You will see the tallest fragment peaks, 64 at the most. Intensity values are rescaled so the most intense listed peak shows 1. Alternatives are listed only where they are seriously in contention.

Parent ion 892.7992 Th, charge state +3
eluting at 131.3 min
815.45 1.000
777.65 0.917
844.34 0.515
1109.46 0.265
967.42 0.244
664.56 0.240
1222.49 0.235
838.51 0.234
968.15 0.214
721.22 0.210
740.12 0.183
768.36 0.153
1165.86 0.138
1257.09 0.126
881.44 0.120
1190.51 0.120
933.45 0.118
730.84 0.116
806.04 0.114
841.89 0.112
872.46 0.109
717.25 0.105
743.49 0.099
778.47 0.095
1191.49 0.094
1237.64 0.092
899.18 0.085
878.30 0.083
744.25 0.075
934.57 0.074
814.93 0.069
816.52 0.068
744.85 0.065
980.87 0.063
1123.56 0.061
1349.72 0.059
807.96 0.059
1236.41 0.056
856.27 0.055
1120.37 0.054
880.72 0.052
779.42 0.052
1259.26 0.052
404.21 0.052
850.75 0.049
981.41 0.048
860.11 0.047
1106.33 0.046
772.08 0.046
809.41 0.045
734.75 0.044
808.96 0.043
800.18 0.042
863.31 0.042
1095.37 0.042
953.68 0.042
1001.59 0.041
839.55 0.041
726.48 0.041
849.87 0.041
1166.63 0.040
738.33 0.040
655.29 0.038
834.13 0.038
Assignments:
743.49  y_6
1123.56  y_9 +QDH
1349.72  y_11 +LL
872.46  y_14++ +WAH
404.21  b_1 +[TMTpro]-V
717.25  b_4 +TPD
933.45  b_6 +TD
1190.51  b_8 +WA
664.56  b_9++ +H
721.22  b_10++ +L
841.89  b_12++ +LQ
899.18  b_13++ +D
967.42  b_14++ +H
1109.46  b_16++ +PW
1165.86  b_17++ +L
1222.49  b_18++ +L
815.45  b_18+++
844.34  b_19+++ +S
768.36  b_11-H2O++
777.65  b_11++ or b_17+++
1257.09  b_19-NH3++ or b_19-H2O++
934.57  b_6 isotope
1191.49  b_8 isotope
ID: [TMTpro]-VTPDTDWAHLLQDHPWLLSQ - 99%
Modifications: a TMTpro tag on the N-terminus | Error: +3.3 ppm | Explained intensity: 64% | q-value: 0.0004 | Protein match: ATP-citrate synthase (Acly, Q91V92) | Protein positions: 34-53 | Organism: Mus musculus | Order taken from the database: T2-D4, T5-D6, W7-A8, P15-W16

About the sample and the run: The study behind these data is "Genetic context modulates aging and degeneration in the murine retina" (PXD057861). Species of origin: Mus musculus. The sample: material: retina; mixed conditions: nine mouse strains at 4, 12 and 18 months, both sexes, plus pooled carrier channel. The proteins were cleaved with trypsin. MS instrument: Orbitrap Eclipse | fragmentation: CID. The fragment scans are low resolution (about ±0.5 m/z).